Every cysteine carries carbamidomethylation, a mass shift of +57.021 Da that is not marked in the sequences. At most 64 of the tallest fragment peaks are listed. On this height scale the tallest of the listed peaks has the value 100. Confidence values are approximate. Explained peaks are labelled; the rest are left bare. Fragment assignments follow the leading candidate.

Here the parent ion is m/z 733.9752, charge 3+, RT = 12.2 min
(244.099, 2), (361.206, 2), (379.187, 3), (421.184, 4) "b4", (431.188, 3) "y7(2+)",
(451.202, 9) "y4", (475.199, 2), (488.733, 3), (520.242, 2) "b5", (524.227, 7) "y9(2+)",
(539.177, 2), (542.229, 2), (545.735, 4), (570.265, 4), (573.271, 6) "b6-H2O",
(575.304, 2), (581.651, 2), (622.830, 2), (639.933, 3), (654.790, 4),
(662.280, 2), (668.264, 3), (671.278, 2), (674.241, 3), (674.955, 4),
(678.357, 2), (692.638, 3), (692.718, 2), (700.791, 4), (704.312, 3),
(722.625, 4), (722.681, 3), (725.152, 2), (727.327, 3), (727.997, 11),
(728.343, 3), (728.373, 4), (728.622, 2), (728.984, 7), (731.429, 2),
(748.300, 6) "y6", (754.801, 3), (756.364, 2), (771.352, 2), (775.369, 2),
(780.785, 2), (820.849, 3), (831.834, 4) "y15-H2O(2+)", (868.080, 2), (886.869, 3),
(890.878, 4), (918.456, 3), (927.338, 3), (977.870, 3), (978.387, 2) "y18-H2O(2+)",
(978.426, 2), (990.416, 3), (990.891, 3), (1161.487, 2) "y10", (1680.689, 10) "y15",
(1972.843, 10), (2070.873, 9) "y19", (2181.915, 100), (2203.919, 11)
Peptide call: EPGHVASNCSNEGICHSCGK (0.90)
Modifications: only the fixed ones | Formula: C85H134N30O33S3 | Theoretical neutral mass: 2198.8892 Da | Precursor error: +6.6 ppm | Explained intensity: 19% | Backbone bonds with an ion: 8 of 19 | Observed mass: 2198.904 Da | Order not fixed by the main ion series: P2-H4, A6-S10, E12-G13, C15-H16, S17-K20

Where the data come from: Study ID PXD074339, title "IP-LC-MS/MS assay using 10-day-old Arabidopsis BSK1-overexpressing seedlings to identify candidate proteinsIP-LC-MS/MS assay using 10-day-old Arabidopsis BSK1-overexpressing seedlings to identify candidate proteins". This one is from Arabidopsis thaliana. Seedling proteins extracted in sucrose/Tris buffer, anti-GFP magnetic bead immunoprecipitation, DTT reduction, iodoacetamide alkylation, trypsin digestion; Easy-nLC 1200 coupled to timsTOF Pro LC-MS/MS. Conditions of this sample: material: seedlings; time: 10 days; extract: anti-GFP immunoprecipitation. Peptides were produced with trypsin as the protease. The mass spectrometer used was timsTOF Pro, with CID as the fragmentation method.